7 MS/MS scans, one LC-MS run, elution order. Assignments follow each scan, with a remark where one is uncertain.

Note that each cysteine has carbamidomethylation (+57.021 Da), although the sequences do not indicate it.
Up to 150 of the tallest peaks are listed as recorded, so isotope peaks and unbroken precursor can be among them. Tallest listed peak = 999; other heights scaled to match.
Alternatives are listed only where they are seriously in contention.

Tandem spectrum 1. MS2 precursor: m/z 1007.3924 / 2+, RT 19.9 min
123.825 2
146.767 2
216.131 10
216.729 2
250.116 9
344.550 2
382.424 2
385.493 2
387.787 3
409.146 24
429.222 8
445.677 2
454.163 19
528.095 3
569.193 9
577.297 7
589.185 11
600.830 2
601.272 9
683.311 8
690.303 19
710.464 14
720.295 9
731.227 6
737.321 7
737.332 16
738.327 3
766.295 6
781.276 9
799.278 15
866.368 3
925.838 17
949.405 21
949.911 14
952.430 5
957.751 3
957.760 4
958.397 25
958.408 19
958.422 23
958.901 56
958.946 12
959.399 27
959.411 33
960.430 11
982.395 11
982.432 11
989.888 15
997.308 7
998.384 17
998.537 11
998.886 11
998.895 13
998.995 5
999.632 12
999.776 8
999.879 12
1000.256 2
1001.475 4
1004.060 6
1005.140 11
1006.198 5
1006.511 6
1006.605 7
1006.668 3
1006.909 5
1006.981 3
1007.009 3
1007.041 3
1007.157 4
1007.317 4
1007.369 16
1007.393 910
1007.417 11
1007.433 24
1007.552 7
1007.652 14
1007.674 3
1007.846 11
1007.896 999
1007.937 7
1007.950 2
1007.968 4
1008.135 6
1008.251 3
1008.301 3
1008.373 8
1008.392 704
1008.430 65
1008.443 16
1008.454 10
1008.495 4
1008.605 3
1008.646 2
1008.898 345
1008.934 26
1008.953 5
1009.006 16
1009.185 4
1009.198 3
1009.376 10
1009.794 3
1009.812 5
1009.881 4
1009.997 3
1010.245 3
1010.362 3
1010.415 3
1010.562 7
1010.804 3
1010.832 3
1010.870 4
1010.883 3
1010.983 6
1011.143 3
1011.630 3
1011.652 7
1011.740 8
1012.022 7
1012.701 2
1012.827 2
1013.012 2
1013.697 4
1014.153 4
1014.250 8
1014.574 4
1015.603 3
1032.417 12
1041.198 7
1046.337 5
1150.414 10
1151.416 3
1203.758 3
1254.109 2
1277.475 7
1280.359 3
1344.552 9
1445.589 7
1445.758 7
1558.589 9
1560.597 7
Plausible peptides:
- KS(ph)SADTEFSDECTTAER (weak, 55%)
- KSS(ph)ADTEFSDECTTAER (very weak, 35%)
The doubt is over which residue is modified.
Measured neutral mass: 2012.770 Da
Labelled peaks for the leading candidate:
mz,ion
1007.393,precursor^2+
958.901,precursor-98^2+ M+1
959.411,precursor-98^2+ M+2
959.399,precursor-98^2+ M+2
958.397,precursor-98^2+
454.163,b4
998.384,precursor-18^2+
799.278,b7
998.886,precursor-18^2+ M+1
781.276,b7-18
1344.552,y11
569.193,b5
720.295,y6-17
1277.475,b11
737.321,y6
1560.597,y13
577.297,y5
1445.589,y12
866.368,y7
738.327,y6 M+1

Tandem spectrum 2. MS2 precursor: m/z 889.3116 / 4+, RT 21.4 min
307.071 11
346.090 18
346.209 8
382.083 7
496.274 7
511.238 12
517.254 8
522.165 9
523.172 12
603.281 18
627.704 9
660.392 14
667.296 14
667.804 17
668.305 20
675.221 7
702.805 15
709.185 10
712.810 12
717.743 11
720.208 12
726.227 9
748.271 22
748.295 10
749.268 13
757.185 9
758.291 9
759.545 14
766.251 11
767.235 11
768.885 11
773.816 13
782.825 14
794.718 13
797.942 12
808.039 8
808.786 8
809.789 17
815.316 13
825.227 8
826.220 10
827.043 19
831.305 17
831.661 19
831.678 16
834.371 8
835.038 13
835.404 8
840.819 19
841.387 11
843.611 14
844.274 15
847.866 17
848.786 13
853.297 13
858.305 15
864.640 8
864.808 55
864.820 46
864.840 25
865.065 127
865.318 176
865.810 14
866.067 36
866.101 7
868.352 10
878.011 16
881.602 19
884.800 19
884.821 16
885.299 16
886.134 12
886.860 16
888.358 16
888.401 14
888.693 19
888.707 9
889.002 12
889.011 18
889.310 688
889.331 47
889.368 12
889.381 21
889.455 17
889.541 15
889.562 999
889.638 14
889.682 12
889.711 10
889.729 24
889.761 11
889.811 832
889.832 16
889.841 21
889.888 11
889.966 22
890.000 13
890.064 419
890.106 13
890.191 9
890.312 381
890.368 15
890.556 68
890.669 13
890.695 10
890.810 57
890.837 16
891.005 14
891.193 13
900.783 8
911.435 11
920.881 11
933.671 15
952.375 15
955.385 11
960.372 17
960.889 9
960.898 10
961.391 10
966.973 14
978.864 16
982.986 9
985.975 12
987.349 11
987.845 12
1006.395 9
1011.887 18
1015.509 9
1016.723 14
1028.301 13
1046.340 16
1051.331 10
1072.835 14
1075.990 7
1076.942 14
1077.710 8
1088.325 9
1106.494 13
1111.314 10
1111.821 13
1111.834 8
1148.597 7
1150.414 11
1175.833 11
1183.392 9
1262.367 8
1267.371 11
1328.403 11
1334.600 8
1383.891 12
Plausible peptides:
- YCS(ph)EHS(ph)VNEHEDGDGDDDEGDDEEWKPTK (weak, 60%)
- Y(ph)CSEHS(ph)VNEHEDGDGDDDEGDDEEWKPTK (very weak, 25%)
- Y(ph)CS(ph)EHSVNEHEDGDGDDDEGDDEEWKPTK (very weak, 5%)
The doubt is over which residue is modified.
Measured neutral mass: 3553.217 Da
Labelled peaks for the leading candidate:
mz,ion
889.310,precursor^4+
865.318,precursor-98^4+ M+2
865.065,precursor-98^4+ M+1
864.820,precursor-98^4+
668.305,y11^2+ M+2
884.800,precursor-18^4+
1011.887,y18^2+
667.804,y11^2+ M+1
667.296,y11^2+
773.816,y13-17^2+
1111.821,b18^2+ M+1
1383.891,b23^2+
717.743,b11-98^2+
1175.833,b19^2+
826.220,b6-98
868.352,y15^2+
1111.314,b18^2+
757.185,b5
522.165,b4-98
1077.710,y27^3+

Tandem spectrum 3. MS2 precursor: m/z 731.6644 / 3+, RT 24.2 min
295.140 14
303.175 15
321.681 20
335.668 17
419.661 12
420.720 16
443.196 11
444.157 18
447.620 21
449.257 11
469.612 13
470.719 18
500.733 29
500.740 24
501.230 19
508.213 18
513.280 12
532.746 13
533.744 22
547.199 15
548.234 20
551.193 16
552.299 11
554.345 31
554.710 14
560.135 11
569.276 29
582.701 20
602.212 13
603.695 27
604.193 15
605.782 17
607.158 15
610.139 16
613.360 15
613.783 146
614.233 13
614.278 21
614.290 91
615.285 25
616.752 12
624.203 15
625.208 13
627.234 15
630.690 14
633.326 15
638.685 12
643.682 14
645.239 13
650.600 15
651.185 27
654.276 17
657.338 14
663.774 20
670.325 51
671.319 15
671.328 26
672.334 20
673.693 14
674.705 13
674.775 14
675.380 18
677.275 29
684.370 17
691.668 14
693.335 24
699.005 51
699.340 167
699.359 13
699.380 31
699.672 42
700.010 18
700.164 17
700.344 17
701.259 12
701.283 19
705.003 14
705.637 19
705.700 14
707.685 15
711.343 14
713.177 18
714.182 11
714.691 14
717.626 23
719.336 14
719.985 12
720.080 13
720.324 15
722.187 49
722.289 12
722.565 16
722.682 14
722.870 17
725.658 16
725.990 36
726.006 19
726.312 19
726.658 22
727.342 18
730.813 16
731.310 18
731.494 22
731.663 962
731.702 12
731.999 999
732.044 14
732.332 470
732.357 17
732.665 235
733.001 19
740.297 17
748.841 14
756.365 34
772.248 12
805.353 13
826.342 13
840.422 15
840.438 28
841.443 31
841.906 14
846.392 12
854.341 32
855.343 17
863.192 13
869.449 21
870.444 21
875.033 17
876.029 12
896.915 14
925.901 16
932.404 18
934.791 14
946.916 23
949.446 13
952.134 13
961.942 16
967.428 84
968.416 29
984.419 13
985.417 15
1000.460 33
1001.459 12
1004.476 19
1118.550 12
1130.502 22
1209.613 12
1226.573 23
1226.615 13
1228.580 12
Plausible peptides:
- STRS(ph)VENLPECGITHEQR (weak, 50%)
- S(ph)TRSVENLPECGITHEQR (very weak, 25%)
- ST(ph)RSVENLPECGITHEQR (very weak, 25%)
The doubt is over which residue is modified.
Measured neutral mass: 2191.971 Da
Labelled peaks for the leading candidate:
mz,ion
731.999,precursor^3+ M+1
731.663,precursor^3+
732.332,precursor^3+ M+2
732.665,precursor^3+ M+3
613.783,y10^2+
614.290,y10^2+ M+1
967.428,b8
670.325,y5
699.005,precursor-98^3+
725.990,precursor-17^3+
756.365,b7-98
1000.460,y8
854.341,b7
569.276,y4
500.733,y8^2+
677.275,b11^2+
840.438,y7
671.328,y5 M+1
1226.573,y10
869.449,b8-98
672.334,y5 M+2
501.230,y8^2+ M+1
1004.476,y17-98^2+
444.157,int(PECG)
727.342,y12^2+
335.668,y5^2+
740.297,b6
855.343,b7 M+1
420.720,y7^2+
725.658,precursor-18^3+
303.175,y2
896.915,b16-98^2+
826.342,a7
532.746,b9^2+
513.280,b5-98
1001.459,y8 M+1
722.289,b6-18

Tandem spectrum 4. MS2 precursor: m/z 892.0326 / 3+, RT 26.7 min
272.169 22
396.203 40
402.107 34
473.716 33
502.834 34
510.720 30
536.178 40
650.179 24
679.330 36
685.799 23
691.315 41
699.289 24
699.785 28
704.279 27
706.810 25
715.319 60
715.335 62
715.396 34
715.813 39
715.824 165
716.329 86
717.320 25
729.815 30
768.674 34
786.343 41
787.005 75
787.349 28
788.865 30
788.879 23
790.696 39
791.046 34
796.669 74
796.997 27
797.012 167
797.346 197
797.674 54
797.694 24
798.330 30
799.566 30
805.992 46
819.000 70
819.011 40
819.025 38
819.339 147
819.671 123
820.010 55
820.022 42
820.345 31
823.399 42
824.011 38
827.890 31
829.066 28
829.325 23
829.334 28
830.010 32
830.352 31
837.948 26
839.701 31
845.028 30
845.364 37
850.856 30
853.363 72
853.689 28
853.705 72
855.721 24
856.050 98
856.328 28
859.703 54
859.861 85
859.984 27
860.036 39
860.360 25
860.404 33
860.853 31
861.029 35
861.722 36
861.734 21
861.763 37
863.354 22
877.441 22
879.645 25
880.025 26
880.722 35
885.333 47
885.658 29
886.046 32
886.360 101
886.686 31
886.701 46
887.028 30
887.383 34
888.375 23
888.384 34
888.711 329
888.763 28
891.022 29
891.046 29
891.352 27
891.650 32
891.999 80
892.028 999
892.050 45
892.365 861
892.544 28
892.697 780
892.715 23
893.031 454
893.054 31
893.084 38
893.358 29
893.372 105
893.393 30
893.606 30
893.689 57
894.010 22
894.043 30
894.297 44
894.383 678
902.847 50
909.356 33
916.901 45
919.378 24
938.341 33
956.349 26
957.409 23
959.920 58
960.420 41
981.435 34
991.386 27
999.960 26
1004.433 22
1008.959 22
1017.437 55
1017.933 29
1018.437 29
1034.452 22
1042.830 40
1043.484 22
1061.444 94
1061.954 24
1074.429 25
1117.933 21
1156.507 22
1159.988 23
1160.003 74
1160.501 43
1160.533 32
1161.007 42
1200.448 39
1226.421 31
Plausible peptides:
- S(ph)TSPTSDSISSSSSSADDHYEFATK (weak, 40%)
- STS(ph)PTSDSISSSSSSADDHYEFATK (weak, 40%)
- ST(ph)SPTSDSISSSSSSADDHYEFATK (very weak, 5%)
The doubt is over which residue is modified.
Measured neutral mass: 2673.076 Da
Labelled peaks for the leading candidate:
mz,ion
892.028,precursor^3+
892.365,precursor^3+ M+1
892.697,precursor^3+ M+2
893.031,precursor^3+ M+3
886.360,precursor-17^3+
859.861,y16^2+
1160.003,y22^2+
959.920,y18^2+
1017.437,y19^2+
886.701,precursor-17^3+ M+1
1160.501,y22^2+ M+1
1161.007,y22^2+ M+2
960.420,y18^2+ M+1
536.178,b5-18
938.341,b9-18
886.686,precursor-17^3+ M+1
850.856,y16-18^2+
887.028,precursor-17^3+ M+2
1018.437,y19^2+ M+2
1017.933,y19^2+ M+1
860.360,y16^2+ M+1
685.799,y12^2+

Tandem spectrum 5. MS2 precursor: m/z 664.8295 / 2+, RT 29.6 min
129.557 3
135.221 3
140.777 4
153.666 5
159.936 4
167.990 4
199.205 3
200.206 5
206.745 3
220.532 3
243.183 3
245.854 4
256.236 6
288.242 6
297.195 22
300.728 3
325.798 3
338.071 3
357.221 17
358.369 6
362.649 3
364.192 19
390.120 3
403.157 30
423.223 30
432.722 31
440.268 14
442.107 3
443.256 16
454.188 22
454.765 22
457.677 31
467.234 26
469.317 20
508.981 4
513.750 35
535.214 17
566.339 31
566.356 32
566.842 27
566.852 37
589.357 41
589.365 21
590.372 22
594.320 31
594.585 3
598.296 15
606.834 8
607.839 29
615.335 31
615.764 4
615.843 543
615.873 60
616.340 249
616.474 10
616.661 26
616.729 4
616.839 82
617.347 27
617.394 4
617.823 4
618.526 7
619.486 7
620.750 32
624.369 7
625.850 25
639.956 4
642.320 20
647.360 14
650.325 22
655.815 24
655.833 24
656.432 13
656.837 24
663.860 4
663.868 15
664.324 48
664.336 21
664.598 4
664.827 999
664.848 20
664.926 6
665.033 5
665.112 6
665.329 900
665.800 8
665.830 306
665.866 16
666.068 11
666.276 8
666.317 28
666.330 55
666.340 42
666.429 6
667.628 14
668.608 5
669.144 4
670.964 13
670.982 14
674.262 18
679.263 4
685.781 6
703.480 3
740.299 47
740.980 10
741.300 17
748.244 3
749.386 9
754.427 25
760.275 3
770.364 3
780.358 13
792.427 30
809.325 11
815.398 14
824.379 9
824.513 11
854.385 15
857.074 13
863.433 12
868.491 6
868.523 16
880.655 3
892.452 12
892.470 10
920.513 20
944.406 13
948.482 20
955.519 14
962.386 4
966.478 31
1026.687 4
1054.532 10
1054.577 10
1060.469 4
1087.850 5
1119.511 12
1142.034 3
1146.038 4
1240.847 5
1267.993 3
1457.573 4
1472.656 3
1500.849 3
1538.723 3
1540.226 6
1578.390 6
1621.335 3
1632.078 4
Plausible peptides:
- RIS(ph)TSDILSEK (weak, 40%)
- RISTS(ph)DILSEK (very weak, 30%)
- RIST(ph)SDILSEK (very weak, 30%)
The doubt is over which residue is modified.
Measured neutral mass: 1327.644 Da
Labelled peaks for the leading candidate:
mz,ion
664.827,precursor^2+
615.843,precursor-98^2+
616.340,precursor-98^2+ M+1
740.299,b6
589.357,y5
966.478,b8
655.815,precursor-18^2+
642.320,b6-98
741.300,b6 M+1
440.268,b4-98
955.519,b9-98
892.470,y8
868.491,b8-98

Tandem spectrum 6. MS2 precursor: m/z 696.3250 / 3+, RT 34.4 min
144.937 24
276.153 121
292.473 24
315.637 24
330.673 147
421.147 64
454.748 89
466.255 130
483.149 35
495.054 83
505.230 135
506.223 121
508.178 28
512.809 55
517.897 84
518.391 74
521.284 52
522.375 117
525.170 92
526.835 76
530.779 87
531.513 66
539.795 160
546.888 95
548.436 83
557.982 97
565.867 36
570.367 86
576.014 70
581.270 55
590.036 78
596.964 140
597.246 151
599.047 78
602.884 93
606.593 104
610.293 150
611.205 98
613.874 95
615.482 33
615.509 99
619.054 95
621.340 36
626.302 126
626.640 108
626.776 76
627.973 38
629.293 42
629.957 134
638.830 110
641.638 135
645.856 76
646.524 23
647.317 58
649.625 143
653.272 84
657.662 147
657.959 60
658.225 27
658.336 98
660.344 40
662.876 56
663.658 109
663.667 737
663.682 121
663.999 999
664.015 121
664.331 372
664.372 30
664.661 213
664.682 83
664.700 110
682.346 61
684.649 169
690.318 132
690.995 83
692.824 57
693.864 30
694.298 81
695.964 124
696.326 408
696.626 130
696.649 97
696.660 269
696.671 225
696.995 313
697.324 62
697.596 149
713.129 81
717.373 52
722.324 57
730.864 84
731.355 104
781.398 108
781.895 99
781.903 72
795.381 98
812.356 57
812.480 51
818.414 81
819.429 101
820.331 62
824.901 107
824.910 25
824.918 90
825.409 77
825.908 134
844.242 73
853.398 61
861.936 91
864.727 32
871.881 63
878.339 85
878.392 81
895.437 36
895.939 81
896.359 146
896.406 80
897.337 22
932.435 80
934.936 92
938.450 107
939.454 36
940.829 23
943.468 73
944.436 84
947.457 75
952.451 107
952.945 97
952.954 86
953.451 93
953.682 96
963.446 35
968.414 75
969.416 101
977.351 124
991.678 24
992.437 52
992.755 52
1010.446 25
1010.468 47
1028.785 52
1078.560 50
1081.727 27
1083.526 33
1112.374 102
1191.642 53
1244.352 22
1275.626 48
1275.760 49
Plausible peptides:
- LS(ph)SASTGKPPLSVEDDFEK (moderate, 70%)
- LSS(ph)ASTGKPPLSVEDDFEK (very weak, 25%)
The doubt is over which residue is modified.
Measured neutral mass: 2085.953 Da
Labelled peaks for the leading candidate:
mz,ion
663.999,precursor-98^3+ M+1
663.667,precursor-98^3+
664.331,precursor-98^3+ M+2
664.661,precursor-98^3+ M+3
825.908,y15^2+ M+2
690.318,precursor-18^3+
276.153,y2
824.901,y15^2+
938.450,y18-98^2+
454.748,b10-98^2+
653.272,y5
730.864,y13^2+
825.409,y15^2+ M+1
968.414,y8
421.147,b4-18
812.356,b8
581.270,y10-17^2+
629.293,y11-18^2+
508.178,b5-18

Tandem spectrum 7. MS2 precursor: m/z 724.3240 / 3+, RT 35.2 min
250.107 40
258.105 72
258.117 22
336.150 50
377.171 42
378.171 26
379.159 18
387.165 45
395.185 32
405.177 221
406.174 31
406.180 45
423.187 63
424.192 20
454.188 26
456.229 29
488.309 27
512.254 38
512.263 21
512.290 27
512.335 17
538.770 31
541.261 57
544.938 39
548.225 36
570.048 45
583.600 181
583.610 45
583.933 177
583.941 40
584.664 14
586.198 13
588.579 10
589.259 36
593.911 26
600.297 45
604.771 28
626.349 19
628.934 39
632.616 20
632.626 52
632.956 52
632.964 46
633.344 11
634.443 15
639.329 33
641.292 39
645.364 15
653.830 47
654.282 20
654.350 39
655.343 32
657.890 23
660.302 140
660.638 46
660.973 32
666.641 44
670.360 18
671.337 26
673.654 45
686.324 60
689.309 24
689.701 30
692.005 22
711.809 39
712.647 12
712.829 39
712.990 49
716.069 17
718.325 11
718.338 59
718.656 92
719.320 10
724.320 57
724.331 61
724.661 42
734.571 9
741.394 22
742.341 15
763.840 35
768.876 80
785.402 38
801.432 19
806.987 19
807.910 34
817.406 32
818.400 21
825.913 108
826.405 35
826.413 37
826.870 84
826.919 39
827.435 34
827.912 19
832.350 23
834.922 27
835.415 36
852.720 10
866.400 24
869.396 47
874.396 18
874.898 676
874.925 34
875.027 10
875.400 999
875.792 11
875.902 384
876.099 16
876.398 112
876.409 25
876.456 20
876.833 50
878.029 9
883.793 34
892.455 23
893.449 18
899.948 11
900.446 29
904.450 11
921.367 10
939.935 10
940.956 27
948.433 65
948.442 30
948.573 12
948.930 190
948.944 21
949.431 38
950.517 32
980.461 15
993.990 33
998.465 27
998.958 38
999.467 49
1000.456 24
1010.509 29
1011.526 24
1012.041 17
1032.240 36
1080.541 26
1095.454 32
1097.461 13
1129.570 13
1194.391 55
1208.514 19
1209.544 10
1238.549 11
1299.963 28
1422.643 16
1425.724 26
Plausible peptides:
- SSTFPQTDVLSSS(ph)LEAEHR (very weak, 35%)
- SSTFPQTDVLS(ph)SSLEAEHR (very weak, 35%)
- SSTFPQTDVLSS(ph)SLEAEHR (very weak, 30%)
The doubt is over which residue is modified.
Measured neutral mass: 2169.950 Da
Labelled peaks for the leading candidate:
mz,ion
875.400,y15^2+ M+1
874.898,y15^2+
875.902,y15^2+ M+2
405.177,b4-18
876.398,y15^2+ M+3
825.913,y15-98^2+
718.656,precursor-17^3+
258.105,b3-18
948.433,y16^2+
423.187,b4
724.331,precursor^3+
541.261,int(PQTDV)
632.626,y16^3+
632.956,y16^3+ M+1
999.467,y17^2+ M+1
632.964,y16^3+ M+1
406.180,b4-18 M+1
724.661,precursor^3+ M+1
641.292,y5
654.350,int(PQTDVL)
711.809,y12^2+
826.919,y15-98^2+ M+2
998.958,y17^2+
512.254,y4
826.413,y15-98^2+ M+1
548.225,y9^2+
1095.454,y9
604.771,y10^2+
1425.724,y13-98
876.409,y15^2+ M+3
424.192,b4 M+1
1208.514,y10
1422.643,y12
718.325,precursor-18^3+
921.367,y7
939.935,y16-17^2+

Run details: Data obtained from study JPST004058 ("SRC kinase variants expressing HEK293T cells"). The sample material stems from Homo sapiens. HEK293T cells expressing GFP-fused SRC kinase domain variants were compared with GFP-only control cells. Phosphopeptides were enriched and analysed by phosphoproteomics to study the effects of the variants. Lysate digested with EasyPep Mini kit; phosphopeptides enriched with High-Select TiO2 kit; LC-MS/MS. Sample conditions: strain: HEK293T; material: cell lysate; extract: TiO2 phosphopeptide enrichment; genotype: GFP only (control). The peptides result from digestion with trypsin.